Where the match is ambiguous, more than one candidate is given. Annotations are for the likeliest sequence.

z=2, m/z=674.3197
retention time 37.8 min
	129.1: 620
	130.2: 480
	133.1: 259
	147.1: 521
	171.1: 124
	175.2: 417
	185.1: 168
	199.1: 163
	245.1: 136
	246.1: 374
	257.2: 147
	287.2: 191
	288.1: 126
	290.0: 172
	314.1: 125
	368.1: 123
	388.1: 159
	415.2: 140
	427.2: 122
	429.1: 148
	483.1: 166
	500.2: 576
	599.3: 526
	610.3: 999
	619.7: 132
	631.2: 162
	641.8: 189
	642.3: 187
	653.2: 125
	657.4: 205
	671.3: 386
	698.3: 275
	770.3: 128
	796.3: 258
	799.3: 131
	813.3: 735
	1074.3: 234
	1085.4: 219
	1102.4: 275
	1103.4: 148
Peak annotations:
147.1  y1 +K
246.1  y2 +V
257.2  b2 +[Carbamyl]-GR
500.2  b4 +QD
599.3  b5 +V
698.3  b6 +V
813.3  b7 +D
1102.4  b9 +C[Carbamidomethyl]E
129.1  y1-H2O
368.1  b3-NH3
483.1  b4-NH3
796.3  b7-NH3
1085.4  b9-NH3
1074.3  y9-NH3 or a9
1103.4  b9 iso1
Peptide candidates:
#1 [Carbamyl]-GRQDVVDC[Carbamidomethyl]EVK [likely]

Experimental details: This sample is of Escherichia coli origin. Cell pellets were lysed in 8 M urea by sonication, then reduced (TCEP), alkylated (iodoacetamide) and digested with trypsin. Peptides were desalted on C18 and analysed by nanoLC (M-Class, C18) on an Orbitrap Fusion Lumos. Experimental condition: material: cells. Enzyme used for proteolysis: trypsin. Data acquired on Orbitrap Fusion Lumos. Fragments were measured at unit resolution, so match them within 0.5 m/z.